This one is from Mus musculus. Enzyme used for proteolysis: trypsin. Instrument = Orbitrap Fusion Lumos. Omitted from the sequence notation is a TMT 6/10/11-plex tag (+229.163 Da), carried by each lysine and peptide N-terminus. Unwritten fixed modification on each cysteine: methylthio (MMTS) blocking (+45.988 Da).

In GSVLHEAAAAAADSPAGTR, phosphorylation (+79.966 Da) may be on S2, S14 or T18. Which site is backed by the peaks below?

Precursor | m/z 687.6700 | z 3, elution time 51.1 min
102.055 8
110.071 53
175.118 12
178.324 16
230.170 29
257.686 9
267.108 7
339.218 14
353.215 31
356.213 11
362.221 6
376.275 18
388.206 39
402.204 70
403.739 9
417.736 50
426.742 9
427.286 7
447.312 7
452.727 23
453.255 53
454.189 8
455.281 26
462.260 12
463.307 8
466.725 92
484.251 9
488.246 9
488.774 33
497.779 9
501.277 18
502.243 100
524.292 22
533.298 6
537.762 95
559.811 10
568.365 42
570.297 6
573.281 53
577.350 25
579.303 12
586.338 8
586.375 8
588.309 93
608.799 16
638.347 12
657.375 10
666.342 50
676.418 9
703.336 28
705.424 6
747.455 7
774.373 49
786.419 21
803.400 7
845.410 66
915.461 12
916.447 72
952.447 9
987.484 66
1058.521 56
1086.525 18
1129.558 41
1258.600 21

S2 carries the modification: GS[+79.9663]VLHEAAAAAADSPAGTR. What is seen for b7++ at 502.243, b8++ at 537.762 and y6 at 588.309 fits S2 and does not fit S14. The modification must be on S2, not on T18, to fit b7++ at 502.243, b8++ at 537.762 and y6 at 588.309.

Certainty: 99%
Peak annotations:
- 102.055: imm E
- 110.071: imm H
- 175.118: y1
- 230.170: intact tag
- 267.108: int(HE)
- 353.215: b5-H3PO4++
- 356.213: b2-H3PO4
- 402.204: b5++
- 417.736: b6-H3PO4++
- 453.255: b7-H3PO4++
- 454.189: b2
- 455.281: b3-H3PO4
- 466.725: b6++
- 484.251: y5-NH3
- 488.774: b8-H3PO4++
- 501.277: y5
- 502.243: b7++
- 524.292: b9-H3PO4++
- 537.762: b8++
- 559.811: b10-H3PO4++
- 568.365: b4-H3PO4
- 570.297: y6-H2O
- 573.281: b9++
- 588.309: y6
- 608.799: b10++
- 638.347: a4
- 666.342: b4
- 703.336: y7
- 705.424: b5-H3PO4
- 774.373: y8
- 803.400: b5
- 845.410: y9
- 916.447: y10
- 987.484: y11
- 1058.521: y12
- 1129.558: y13
- 1258.600: y14